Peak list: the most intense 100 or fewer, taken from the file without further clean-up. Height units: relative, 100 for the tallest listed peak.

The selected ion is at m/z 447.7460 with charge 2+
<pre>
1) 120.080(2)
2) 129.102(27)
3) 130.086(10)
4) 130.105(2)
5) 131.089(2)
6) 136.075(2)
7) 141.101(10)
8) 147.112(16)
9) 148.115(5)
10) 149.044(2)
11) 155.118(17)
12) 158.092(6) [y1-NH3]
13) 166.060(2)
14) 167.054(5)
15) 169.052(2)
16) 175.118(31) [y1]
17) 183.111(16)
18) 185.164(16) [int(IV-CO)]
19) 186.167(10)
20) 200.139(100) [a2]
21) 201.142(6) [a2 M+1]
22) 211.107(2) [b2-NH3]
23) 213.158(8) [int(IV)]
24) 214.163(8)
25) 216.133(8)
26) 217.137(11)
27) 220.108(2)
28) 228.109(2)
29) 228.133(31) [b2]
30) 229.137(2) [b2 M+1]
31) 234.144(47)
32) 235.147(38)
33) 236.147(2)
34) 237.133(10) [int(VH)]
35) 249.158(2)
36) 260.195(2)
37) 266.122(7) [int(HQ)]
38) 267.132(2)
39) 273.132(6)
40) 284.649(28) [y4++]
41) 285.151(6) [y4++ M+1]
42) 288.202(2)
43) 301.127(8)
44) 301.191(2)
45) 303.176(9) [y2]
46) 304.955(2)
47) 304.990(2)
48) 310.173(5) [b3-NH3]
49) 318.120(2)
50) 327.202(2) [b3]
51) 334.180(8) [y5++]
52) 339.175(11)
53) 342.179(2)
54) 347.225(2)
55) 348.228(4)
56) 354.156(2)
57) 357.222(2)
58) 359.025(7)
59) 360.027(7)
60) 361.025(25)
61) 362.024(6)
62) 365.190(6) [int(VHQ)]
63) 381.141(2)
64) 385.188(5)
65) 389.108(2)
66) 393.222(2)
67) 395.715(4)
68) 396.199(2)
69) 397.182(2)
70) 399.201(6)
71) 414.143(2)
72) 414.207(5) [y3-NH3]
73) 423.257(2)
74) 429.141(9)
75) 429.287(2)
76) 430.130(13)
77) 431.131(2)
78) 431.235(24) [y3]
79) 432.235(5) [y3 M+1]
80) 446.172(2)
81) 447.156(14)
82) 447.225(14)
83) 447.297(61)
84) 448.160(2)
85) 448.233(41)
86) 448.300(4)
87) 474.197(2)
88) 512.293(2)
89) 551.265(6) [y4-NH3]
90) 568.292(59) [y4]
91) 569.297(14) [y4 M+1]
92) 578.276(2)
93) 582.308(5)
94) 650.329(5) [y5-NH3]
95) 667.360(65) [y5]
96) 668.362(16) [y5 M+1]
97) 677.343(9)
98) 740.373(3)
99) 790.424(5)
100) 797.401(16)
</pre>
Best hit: NIVHQQR
Match confidence: 0.99
Modified residues: none | Calculated monoisotopic mass: 893.4831 Da | Precursor error: -6.4 ppm | Share of listed intensity explained: 46% | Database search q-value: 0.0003 | Source protein: F-BAR and double SH3 domains protein 2 (Fchsd2, Q3USJ8) | Protein positions: 341-347 | Neutral mass: 893.477 Da | Order not fixed by the main ion series: N1-I2

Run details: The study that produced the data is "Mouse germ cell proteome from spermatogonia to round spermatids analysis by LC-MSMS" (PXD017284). The sample was taken from Mus musculus. Lysis in urea/thiourea/SDS buffer, DTT reduction, IAM alkylation, trypsin digestion; high-pH reversed-phase fractionation into five fractions; Ultimate 3000 nanoLC with Q Exactive HF data-dependent MS/MS. Experimental condition: material: male germ cells; fraction: fraction 2. The proteins underwent trypsin digestion. Instrument = Q Exactive HF; fragmentation = HCD.